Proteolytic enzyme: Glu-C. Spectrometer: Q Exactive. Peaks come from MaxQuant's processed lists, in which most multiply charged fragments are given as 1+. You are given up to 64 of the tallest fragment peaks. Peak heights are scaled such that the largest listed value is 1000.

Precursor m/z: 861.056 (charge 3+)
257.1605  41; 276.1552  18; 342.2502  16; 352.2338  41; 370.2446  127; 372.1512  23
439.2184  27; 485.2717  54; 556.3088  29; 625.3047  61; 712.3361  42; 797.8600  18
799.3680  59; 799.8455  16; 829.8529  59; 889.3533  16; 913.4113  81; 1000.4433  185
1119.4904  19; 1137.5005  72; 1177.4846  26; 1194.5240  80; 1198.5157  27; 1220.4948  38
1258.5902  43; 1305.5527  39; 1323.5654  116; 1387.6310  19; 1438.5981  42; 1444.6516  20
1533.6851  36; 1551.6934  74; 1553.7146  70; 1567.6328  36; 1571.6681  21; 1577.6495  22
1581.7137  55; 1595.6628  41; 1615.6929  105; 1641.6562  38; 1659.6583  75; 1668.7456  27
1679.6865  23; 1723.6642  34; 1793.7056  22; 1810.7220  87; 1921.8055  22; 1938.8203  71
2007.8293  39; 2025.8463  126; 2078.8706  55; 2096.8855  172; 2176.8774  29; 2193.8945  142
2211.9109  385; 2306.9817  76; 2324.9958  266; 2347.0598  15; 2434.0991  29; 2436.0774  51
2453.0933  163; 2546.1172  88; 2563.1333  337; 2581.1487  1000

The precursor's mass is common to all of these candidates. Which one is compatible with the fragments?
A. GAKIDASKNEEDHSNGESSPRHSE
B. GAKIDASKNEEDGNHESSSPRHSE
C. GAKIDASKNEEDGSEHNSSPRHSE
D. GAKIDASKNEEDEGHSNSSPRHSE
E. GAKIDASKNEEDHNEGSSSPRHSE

Final answer: D, GAKIDASKNEEDEGHSNSSPRHSE. b and y ion matches: 21 for A, 21 for B, 23 for C, 29 for D and 21 for E.

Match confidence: very high
Peak labels: b(3) at 257.16; a(4) at 342.25; b(4)-H2O at 352.23; b(4) at 370.24; y(3) at 372.15; b(5) at 485.27; b(6) at 556.31; y(5) at 625.30; y(6) at 712.34; y(7) at 799.37; y(8) at 913.41; y(9) at 1000.44; y(10)-H2O at 1119.49; y(10) at 1137.50; y(11) at 1194.52; b(12) at 1258.59; y(12)-H2O at 1305.55; y(12) at 1323.57; b(13) at 1387.63; y(13) at 1438.60; b(14) at 1444.65; a(15) at 1553.71; y(14) at 1567.63; b(15) at 1581.71; b(16) at 1668.75; y(16)-NH3 at 1793.71; y(16) at 1810.72; y(17)-NH3 at 1921.81; y(17) at 1938.82; y(18)-H2O at 2007.83; y(18) at 2025.85; y(19)-H2O at 2078.87; y(19) at 2096.89; y(20)-H2O at 2193.89; y(20) at 2211.91; y(21)-H2O at 2306.98; y(21) at 2325.00; b(22) at 2347.06; b(23) at 2434.10; y(22)-NH3 at 2436.08; y(22) at 2453.09; parent at 2581.15